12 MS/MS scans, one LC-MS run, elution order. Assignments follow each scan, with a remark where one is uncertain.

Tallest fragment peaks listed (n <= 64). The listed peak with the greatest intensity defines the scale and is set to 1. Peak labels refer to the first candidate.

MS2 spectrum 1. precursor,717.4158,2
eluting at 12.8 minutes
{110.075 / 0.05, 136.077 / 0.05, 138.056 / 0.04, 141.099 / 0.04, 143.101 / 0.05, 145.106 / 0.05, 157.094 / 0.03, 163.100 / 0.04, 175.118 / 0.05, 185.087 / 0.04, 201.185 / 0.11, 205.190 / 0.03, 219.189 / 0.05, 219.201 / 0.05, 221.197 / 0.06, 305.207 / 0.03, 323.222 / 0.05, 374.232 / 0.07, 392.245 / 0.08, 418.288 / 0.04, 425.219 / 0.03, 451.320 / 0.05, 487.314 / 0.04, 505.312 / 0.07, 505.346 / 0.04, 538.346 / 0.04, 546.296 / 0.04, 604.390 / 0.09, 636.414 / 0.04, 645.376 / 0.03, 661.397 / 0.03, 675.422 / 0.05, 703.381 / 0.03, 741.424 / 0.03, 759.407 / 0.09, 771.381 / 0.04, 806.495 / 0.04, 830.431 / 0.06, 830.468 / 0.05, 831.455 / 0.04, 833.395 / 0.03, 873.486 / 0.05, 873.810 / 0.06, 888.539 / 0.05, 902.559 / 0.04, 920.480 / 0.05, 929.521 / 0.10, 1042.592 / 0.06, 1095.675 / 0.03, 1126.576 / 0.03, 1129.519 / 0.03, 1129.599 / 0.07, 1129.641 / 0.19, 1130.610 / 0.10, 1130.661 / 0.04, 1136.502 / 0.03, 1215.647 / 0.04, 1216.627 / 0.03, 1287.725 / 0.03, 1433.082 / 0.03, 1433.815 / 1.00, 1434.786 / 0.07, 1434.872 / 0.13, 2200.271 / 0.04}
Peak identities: 175.118 y1 | 392.245 b1 | 487.314 b2-H2O | 546.296 y6 | 604.390 b3 | 645.376 y7 | 675.422 b4 | 759.407 y9 | 830.431 y10 | 888.539 b7 | 929.521 y11 | 1042.592 y12
Rank 1: (itraq8)-SLVAGGVAGGVSR (99%)
Molecular formula: C54[13C]7H108N19[15N]O19 | Theoretical neutral mass: 1432.8305 Da | Precursor mass error: -9.4 ppm | Matched intensity: 17% | Cleavages seen: 7 of 12 | Measured neutral mass: 1432.817 Da

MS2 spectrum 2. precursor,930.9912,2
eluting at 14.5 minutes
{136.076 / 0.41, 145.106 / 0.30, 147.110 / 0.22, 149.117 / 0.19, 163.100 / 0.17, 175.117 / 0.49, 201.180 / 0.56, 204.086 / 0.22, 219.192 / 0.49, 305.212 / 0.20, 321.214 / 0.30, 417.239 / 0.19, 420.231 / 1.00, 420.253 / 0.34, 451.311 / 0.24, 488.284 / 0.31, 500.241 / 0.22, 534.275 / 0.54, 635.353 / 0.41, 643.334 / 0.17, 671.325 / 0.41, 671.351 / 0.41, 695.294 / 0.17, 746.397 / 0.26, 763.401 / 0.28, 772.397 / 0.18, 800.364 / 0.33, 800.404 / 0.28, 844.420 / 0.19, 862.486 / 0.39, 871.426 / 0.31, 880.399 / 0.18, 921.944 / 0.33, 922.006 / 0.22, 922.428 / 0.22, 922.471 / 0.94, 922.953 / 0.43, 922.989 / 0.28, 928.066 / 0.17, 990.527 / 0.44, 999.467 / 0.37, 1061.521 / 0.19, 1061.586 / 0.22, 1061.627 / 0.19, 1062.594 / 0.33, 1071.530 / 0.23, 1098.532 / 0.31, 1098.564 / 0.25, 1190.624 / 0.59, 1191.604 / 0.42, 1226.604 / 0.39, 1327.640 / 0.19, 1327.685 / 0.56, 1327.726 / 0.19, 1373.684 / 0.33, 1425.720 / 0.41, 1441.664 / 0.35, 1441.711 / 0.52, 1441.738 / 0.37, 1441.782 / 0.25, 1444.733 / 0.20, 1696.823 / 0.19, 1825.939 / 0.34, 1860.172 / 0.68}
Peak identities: 175.117 y1 | 305.212 intact tag | 417.239 y3 | 488.284 y4 | 500.241 b6^2 | 534.275 b2 | 635.353 y5 | 643.334 a3 | 671.351 b3 | 746.397 y6-NH3 | 763.401 y6 | 862.486 y7 | 871.426 b5 | 922.471 p-NH3^2 | 990.527 y8 | 999.467 b6 | 1061.586 y9 | 1098.532 b7 | 1190.624 y10 | 1226.604 b8 | 1327.685 y11 | 1373.684 b9 | 1441.711 y12 | 1444.733 b10
Rank 1: (itraq8)-DNHEAQVQFALER (99%)
Molecular formula: C73[13C]7H125N24[15N]O26 | Theoretical neutral mass: 1859.9433 Da | Precursor mass error: +13.2 ppm | Matched intensity: 42% | Cleavages seen: 11 of 12 | Measured neutral mass: 1859.968 Da

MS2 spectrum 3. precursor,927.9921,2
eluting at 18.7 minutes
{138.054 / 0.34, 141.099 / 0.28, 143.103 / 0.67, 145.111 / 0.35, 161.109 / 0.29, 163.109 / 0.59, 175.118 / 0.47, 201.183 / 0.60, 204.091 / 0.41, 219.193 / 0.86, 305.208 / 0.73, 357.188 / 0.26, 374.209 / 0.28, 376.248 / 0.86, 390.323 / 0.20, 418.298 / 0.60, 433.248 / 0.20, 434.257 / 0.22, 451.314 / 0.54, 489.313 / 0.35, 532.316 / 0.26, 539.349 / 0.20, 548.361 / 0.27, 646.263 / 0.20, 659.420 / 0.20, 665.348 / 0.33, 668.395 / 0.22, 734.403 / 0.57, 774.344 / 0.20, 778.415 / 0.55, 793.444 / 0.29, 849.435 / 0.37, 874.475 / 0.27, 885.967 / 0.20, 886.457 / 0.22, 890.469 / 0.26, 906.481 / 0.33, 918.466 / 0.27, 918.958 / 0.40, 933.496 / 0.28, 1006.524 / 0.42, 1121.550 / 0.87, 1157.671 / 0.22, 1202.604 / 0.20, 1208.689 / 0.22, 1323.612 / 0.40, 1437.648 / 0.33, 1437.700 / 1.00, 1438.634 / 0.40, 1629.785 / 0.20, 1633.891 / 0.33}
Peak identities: 175.118 y1 | 305.208 intact tag | 357.188 y4-NH3 | 374.209 y4 | 418.298 b1 | 665.348 y6 | 734.403 b4 | 778.415 y7 | 849.435 b5 | 918.958 p-H2O^2 | 1006.524 y9 | 1121.550 y10 | 1323.612 y12 | 1437.648 y13
Rank 1: (itraq8)-LNSDDVEIQYGAAR (99%)
Molecular formula: C72[13C]7H127N22[15N]O28 | Theoretical neutral mass: 1853.9426 Da | Precursor mass error: +14.6 ppm | Matched intensity: 34% | Cleavages seen: 8 of 13 | Protein's organism: Arachis hypogaea | Measured neutral mass: 1853.970 Da

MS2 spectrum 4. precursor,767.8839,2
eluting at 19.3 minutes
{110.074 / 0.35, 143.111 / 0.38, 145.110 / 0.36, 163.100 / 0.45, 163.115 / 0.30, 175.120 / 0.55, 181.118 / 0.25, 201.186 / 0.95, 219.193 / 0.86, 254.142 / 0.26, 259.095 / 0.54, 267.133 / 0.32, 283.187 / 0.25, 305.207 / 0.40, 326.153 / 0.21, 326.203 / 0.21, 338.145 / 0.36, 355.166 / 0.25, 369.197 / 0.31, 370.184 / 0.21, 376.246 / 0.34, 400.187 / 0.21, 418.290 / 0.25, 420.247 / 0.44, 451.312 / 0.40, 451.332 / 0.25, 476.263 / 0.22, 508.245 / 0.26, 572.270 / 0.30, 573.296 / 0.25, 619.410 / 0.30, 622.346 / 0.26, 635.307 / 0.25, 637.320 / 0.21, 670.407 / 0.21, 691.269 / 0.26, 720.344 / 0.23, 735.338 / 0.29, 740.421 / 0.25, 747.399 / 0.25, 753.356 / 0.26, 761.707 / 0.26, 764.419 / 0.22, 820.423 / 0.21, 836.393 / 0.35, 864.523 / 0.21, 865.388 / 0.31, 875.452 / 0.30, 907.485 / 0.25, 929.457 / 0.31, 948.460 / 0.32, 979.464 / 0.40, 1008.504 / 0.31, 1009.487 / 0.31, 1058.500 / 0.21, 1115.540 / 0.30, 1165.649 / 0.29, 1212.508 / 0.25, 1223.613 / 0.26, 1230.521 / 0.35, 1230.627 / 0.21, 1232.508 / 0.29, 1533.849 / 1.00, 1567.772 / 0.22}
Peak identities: 110.074 imm(H) | 175.120 y1 | 420.247 b1 | 929.457 y7 | 979.464 b6 | 1058.500 y8 | 1115.540 y9 | 1223.613 b8
Rank 1: (itraq8)-DGEMELMLHR (90%)
Molecular formula: C57[13C]7H107N18[15N]O20S2 | Theoretical neutral mass: 1533.7586 Da | Precursor mass error: -3.5 ppm | Matched intensity: 14% | Cleavages seen: 6 of 9 | Measured neutral mass: 1533.753 Da

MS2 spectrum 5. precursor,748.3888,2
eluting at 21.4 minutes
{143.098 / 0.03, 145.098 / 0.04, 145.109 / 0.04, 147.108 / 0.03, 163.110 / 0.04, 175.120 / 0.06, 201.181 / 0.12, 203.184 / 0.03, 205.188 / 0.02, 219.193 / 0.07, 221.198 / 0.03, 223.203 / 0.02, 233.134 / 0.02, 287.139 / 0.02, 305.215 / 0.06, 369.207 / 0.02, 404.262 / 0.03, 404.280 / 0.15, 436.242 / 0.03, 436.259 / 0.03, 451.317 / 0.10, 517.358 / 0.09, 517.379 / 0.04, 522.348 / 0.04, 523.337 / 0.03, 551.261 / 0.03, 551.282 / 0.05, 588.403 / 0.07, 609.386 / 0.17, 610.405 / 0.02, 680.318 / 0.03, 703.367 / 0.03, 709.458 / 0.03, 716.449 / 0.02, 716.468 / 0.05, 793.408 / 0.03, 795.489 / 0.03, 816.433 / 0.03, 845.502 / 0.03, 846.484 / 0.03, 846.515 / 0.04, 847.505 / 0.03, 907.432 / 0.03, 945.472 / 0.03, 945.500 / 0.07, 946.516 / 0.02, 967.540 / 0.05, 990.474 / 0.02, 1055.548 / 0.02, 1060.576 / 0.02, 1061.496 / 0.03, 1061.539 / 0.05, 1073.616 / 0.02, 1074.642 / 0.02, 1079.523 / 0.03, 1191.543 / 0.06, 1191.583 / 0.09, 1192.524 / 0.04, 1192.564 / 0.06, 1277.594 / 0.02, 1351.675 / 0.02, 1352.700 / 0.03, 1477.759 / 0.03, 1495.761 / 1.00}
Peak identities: 175.120 y1 | 287.139 y2-NH3 | 305.215 intact tag | 436.259 b1 | 551.282 b2 | 680.318 b3 | 703.367 y6 | 793.408 b4 | 907.432 b5 | 945.500 y8 | 990.474 b6-H2O | 1061.539 b7-H2O | 1079.523 b7
Rank 1: (itraq8)-MDEINTAIER (90%)
Molecular formula: C55[13C]7H106N17[15N]O22S | Theoretical neutral mass: 1494.7655 Da | Precursor mass error: -1.6 ppm | Matched intensity: 14% | Cleavages seen: 7 of 9 | Measured neutral mass: 1494.763 Da
Further peaks fit a co-eluting peptide: (itraq8)-VIAQEIDNSNGSVSAK(itraq8) [z=3] - 451.317 y1 | 588.403 b3 | 609.386 y3 | 795.489 y5 | 845.502 b5 | 1073.616 b7

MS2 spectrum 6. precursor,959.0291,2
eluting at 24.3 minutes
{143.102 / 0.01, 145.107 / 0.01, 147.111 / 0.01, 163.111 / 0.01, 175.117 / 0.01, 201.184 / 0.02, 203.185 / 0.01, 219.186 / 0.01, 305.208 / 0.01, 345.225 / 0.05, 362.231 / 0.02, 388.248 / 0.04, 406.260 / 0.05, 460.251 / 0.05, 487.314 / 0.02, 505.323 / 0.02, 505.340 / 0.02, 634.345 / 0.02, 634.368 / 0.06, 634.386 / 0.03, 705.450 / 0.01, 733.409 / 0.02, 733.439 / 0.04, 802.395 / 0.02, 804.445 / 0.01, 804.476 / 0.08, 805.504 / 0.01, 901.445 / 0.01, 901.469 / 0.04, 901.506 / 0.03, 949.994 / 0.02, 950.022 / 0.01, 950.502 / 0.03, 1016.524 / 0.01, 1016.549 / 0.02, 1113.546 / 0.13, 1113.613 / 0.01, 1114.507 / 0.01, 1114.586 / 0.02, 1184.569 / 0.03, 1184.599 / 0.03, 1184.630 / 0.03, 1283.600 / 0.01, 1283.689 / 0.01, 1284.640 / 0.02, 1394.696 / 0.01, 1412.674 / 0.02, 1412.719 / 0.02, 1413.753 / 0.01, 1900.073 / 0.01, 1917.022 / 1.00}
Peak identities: 175.117 y1 | 345.225 y3 | 406.260 b1 | 460.251 y4 | 487.314 b2-H2O | 505.323 b2 | 634.368 b3 | 733.439 b4 | 802.395 y7 | 804.476 b5 | 901.469 y8 | 950.022 p-H2O^2 | 950.502 p-NH3^2 | 1016.549 b7 | 1113.546 y10 | 1184.599 y11 | 1394.696 y13-H2O | 1412.719 y13 | 1917.022 p
Rank 1: (itraq8)-TVEVAPDVNIDDVAR (99%)
Molecular formula: C75[13C]7H137N22[15N]O29 | Theoretical neutral mass: 1916.0158 Da | Precursor mass error: +14.5 ppm | Matched intensity: 76% | Cleavages seen: 10 of 14 | Protein's organism: Arachis hypogaea | Measured neutral mass: 1916.044 Da

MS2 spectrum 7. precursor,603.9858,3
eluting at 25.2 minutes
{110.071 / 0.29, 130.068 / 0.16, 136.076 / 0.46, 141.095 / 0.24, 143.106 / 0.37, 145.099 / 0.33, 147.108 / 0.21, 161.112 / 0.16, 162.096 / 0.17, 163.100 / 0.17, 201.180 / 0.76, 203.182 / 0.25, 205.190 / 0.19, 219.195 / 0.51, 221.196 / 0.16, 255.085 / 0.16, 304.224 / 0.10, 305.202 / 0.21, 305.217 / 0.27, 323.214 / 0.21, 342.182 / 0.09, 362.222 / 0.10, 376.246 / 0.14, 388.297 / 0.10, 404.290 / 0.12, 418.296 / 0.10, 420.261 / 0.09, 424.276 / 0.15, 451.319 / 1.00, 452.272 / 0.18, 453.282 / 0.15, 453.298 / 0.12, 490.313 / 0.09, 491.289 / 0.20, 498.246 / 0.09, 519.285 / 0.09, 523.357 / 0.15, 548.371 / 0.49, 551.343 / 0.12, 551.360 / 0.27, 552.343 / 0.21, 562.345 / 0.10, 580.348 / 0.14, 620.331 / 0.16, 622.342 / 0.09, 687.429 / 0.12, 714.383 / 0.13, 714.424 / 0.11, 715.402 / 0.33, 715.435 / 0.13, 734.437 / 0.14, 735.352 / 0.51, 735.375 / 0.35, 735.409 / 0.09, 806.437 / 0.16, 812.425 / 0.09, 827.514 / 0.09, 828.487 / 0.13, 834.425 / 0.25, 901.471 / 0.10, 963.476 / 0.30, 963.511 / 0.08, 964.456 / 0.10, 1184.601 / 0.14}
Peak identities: 451.319 y1 | 491.289 b1 | 548.371 y2 | 620.331 b2 | 734.437 y4 | 735.352 b3 | 806.437 a4 | 834.425 b4 | 963.476 b5
Rank 1: (itraq8)-WEDVEIGEPK(itraq8) (99%)
Molecular formula: C68[13C]14H128N18[15N]2O25 | Theoretical neutral mass: 1808.9770 Da | Precursor mass error: -22.9 ppm | Matched intensity: 24% | Cleavages seen: 8 of 9 | Measured neutral mass: 1808.936 Da

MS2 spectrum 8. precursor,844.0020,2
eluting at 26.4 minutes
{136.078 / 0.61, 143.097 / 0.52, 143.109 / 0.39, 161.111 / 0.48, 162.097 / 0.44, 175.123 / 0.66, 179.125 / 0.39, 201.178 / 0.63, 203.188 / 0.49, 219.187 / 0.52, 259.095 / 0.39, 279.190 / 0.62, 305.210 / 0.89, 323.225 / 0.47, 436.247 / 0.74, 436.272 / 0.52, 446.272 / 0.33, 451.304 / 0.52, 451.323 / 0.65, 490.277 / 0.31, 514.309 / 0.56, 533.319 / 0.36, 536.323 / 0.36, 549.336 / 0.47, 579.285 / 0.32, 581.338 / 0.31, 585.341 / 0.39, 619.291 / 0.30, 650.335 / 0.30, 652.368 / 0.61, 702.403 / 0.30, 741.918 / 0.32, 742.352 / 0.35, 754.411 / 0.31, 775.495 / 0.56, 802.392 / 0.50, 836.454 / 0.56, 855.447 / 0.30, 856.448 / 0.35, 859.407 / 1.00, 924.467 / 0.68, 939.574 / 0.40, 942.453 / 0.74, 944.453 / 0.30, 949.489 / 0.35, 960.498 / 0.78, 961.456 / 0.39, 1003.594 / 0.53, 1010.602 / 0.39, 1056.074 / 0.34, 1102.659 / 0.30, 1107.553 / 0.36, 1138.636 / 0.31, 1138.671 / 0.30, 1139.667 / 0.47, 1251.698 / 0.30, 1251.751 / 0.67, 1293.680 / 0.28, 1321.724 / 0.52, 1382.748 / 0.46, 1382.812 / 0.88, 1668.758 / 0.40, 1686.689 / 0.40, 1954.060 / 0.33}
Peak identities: 436.247 b1 | 549.336 b2 | 585.341 y5 | 939.574 y9 | 1003.594 b7 | 1010.602 y10 | 1102.659 b8 | 1138.671 y11 | 1251.751 y12
Rank 1: (itraq8)-MIQAGVVVAPIER (90%)
Molecular formula: C68[13C]7H131N20[15N]O20S | Theoretical neutral mass: 1685.9805 Da | Precursor mass error: +5.3 ppm | Matched intensity: 14% | Cleavages seen: 6 of 12 | Measured neutral mass: 1685.989 Da

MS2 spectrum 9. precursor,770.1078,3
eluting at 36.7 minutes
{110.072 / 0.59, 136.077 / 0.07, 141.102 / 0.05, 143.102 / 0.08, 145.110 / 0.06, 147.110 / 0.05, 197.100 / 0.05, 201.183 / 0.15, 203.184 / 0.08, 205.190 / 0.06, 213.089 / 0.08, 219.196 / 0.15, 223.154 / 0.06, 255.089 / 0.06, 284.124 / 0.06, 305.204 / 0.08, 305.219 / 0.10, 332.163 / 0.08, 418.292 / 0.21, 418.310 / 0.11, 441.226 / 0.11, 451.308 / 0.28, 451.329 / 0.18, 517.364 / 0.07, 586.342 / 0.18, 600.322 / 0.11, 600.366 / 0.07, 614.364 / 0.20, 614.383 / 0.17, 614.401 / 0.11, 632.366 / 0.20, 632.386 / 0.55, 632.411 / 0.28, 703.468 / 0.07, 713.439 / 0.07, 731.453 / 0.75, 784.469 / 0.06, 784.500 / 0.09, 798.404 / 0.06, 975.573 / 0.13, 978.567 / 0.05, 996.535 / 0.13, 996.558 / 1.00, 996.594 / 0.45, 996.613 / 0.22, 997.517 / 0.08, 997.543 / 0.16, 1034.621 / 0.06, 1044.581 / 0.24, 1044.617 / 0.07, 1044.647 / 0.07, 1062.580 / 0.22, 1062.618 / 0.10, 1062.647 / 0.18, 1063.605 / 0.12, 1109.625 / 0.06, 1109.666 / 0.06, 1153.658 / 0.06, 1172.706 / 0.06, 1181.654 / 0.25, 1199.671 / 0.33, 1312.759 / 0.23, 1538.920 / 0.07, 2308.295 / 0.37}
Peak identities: 110.072 imm(H) | 136.077 imm(Y) | 284.124 int. PDA | 418.292 b1 | 517.364 b2 | 614.383 y2 | 632.386 b3 | 703.468 a4 | 713.439 y3 | 731.453 b4 | 784.500 y4 | 975.573 b6 | 978.567 y6-H2O | 996.558 y6 | 1034.621 a7 | 1044.617 b7-H2O | 1062.618 b7 | 1109.666 y7 | 1181.654 b8-H2O | 1199.671 b8 | 1312.759 b9
Rank 1: (itraq8)-IVDVPFSHIPDAVYK(itraq8) (99%)
Molecular formula: C95[13C]14H170N24[15N]2O28 | Theoretical neutral mass: 2307.3088 Da | Precursor mass error: -3.1 ppm | Matched intensity: 47% | Cleavages seen: 11 of 14 | Protein's organism: Arachis hypogaea | Measured neutral mass: 2307.302 Da

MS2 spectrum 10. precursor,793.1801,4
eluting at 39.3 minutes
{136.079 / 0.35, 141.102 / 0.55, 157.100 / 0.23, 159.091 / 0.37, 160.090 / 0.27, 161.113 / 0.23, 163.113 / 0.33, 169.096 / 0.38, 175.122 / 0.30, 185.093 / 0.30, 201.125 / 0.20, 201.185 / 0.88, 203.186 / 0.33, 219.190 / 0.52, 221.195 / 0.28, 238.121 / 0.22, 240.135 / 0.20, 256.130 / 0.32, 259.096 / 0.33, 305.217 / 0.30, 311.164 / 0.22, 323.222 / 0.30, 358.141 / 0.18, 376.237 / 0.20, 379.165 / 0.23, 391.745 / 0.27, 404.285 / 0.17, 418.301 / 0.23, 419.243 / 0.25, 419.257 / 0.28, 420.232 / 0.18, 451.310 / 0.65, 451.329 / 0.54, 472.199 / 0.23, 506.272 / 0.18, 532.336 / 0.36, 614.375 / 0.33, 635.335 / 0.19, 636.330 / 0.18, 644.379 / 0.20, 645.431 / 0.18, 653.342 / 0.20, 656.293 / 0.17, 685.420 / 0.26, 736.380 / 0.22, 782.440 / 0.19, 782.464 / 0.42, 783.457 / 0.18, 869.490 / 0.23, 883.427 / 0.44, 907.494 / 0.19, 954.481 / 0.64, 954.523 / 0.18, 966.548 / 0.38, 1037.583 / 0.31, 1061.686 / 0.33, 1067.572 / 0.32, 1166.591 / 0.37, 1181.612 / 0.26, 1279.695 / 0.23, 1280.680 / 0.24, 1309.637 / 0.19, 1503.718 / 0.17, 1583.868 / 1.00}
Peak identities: 240.135 int. PAA | 391.745 y4^2 | 419.257 b1 | 451.310 y1 | 614.375 y2 | 635.335 b3-H2O | 636.330 b3-NH3 | 653.342 b3 | 685.420 y3 | 736.380 b4-H2O | 782.464 y4 | 869.490 y5 | 883.427 b5 | 954.481 b6 | 966.548 y6 | 1037.583 y7 | 1067.572 b7 | 1181.612 b8 | 1309.637 b9
Rank 1: (itraq8)-NSFTEALNQNDILISPAAPSPAYK(itraq8) (90%)
Molecular formula: C128[13C]14H225N35[15N]2O44 | Theoretical neutral mass: 3168.6917 Da | Precursor mass error: -0.1 ppm | Matched intensity: 31% | Cleavages seen: 14 of 23 | Protein's organism: Arachis hypogaea | Measured neutral mass: 3168.691 Da

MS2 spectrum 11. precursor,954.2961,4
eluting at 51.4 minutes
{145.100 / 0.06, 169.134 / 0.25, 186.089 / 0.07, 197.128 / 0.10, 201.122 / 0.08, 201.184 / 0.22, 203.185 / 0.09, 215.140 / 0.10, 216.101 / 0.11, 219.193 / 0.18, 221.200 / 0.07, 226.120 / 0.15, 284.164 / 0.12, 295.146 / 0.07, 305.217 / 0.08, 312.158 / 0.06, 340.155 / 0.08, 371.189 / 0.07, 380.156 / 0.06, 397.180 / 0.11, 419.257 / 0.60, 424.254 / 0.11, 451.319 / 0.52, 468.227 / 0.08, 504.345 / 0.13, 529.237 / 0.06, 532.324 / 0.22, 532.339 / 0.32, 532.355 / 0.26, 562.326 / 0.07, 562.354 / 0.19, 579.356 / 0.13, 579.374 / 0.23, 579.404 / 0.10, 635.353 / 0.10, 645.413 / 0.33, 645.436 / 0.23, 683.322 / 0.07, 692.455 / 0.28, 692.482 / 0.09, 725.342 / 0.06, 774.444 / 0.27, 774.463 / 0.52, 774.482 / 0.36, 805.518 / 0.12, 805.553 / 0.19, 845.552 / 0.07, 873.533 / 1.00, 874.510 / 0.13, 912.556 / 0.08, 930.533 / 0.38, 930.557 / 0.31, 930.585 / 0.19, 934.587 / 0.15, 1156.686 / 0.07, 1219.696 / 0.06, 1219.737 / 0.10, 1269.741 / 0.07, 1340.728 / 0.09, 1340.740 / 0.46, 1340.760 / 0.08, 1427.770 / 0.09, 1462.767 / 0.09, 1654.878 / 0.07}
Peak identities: 169.134 int. PV-CO | 186.089 int. NA | 197.128 int. PV | 201.122 int. VT | 215.140 int. TL | 226.120 int. PQ | 371.189 int. SSPV | 397.180 int. GPQN | 419.257 b1 | 424.254 int. PVLN | 451.319 y1 | 504.345 a2 | 532.339 b2 | 562.354 y2-NH3 | 579.374 y2 | 645.413 b3 | 692.455 y3 | 774.463 b4 | 805.553 y4 | 873.533 b5 | 912.556 b6-H2O | 930.557 b6 | 934.587 y5 | 1219.737 y8 | 1340.740 b10 | 1427.770 b11 | 1462.767 y25-NH3^2 | 1654.878 b13
Rank 1: (itraq8)-NILEVGPQNASQVTLSSPVLNEGDLELLQK(itraq8) (99%)
Molecular formula: C153[13C]14H281N43[15N]2O55 | Theoretical neutral mass: 3813.0985 Da | Precursor mass error: +14.9 ppm | Matched intensity: 59% | Cleavages seen: 15 of 29 | Measured neutral mass: 3813.155 Da

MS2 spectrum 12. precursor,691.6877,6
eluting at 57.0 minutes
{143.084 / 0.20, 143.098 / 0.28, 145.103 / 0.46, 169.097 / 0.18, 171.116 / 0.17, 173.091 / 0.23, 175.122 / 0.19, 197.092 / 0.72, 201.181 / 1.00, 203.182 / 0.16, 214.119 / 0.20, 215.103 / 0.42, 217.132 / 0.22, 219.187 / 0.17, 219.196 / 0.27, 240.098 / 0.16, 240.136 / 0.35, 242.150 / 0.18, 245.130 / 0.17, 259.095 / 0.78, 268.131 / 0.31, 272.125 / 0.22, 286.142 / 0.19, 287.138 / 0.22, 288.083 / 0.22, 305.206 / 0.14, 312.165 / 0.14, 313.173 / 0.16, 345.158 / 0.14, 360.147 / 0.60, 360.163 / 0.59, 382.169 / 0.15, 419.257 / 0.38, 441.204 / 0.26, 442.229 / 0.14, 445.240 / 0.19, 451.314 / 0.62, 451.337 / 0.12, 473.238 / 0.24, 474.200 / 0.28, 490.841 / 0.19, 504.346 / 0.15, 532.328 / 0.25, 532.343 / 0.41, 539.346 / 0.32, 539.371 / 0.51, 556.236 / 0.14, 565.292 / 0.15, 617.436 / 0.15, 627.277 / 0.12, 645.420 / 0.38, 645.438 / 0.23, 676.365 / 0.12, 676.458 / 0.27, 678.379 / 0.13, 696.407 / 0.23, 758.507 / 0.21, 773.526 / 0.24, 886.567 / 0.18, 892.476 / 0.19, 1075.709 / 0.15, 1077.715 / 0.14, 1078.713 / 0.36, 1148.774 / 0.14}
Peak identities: 197.092 b2-H2O | 214.119 int. AAA | 215.103 b2 | 242.150 int. AAV | 268.131 b3-H2O | 272.125 int. AAE | 286.142 b3 | 287.138 int. TAN | 288.083 int. GDD | 345.158 int. AMAA | 382.169 b4-H2O | 451.314 y1 | 473.238 int. PFDL | 474.200 int. NPFD | 490.841 y3^2 | 539.371 y4^2 | 627.277 b6-NH3 | 1077.715 y4 | 1148.774 y5
Rank 1: (ac)-ATANPFDLLGDDAEDPSQQLAAAEAMAAAVAPPK(itraq8)K(itraq8) (60%) or other (40%)
Measured neutral mass: 4144.083 Da

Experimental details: Material from Arachis hypogaea was analysed. Conditions of this sample: run type: fraction series; material: shell; extract: high-pH reversed-phase peptide fraction; itraq channels: mixed treatment conditions. The enzyme used for digestion was trypsin. The instrument was TripleTOF 5600.